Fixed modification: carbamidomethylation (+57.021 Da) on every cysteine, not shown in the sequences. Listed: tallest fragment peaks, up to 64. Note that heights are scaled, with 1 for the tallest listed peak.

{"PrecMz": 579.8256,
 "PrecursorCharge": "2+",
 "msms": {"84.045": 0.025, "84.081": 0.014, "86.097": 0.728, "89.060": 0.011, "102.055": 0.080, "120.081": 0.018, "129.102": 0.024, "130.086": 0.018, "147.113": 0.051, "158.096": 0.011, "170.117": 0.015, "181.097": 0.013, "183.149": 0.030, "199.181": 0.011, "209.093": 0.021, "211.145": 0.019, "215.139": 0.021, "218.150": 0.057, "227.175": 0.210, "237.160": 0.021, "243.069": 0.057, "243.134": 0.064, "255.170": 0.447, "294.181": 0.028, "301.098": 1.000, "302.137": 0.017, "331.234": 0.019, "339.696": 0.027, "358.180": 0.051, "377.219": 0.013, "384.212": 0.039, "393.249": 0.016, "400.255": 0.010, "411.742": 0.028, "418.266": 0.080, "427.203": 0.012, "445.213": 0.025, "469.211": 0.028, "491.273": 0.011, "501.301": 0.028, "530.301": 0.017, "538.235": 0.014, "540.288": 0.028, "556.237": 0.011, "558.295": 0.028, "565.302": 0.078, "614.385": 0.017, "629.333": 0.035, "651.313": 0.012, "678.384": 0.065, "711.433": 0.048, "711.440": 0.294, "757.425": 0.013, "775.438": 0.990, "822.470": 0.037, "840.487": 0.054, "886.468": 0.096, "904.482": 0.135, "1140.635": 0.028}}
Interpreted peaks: y(1)+ at 147.113 | y(2)+ at 218.150 | y(3)+ at 331.234 | y(4)+ at 418.266 | y(5)+ at 565.302 | y(6)+ at 678.384 | y(6)++ at 339.696 | y(7)+ at 775.438 | y(8)+ at 904.482 | b(2)+ at 255.170 | b(3)+ at 384.212 | y(1)-H2O+ at 129.102 | y(1)-NH3+ at 130.086 | y(4)-H2O+ at 400.255 | y(5)-CH4SO+ at 501.301 | y(6)-CH4SO+ at 614.385 | y(7)-CH4SO+ at 711.440 | y(7)-H2O+ at 757.425 | y(8)-CH4SO+ at 840.487 | y(8)-H2O+ at 886.468 | b(2)-H2O+ at 237.160 | a(2)+ at 227.175 | int PL-CO at 183.149 | int PL at 211.145 | int IE-CO at 215.139 | int IE at 243.134 | int PLM[Oxidation] at 358.180 | int PLM[Oxidation]S at 445.213 | int PLM[Oxidation]SL at 558.295 | int PLM[Oxidation]SLA at 629.333 | imm E-H2O at 84.045 | imm K-NH3 at 84.081 | imm L/I at 86.097 | imm E at 102.055
Candidate peptides:
- [Formyl]-LIEPLM[Oxidation]SLAK: 0.80
- another sequence or form: 0.20
Precursor neutral mass: 1157.637 Da

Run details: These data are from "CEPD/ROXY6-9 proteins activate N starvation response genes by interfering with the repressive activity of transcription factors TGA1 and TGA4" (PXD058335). Biological source: Arabidopsis thaliana. Recorded for this sample: strain: Col-0; material: root; treatment: biotin 150 µM, 1 h; extract: streptavidin pull-down of biotinylated proteins. Proteins were proteolysed with trypsin. The measurements were made on Q Exactive HF. The software merged each recognised isotope cluster into one peak at charge 1.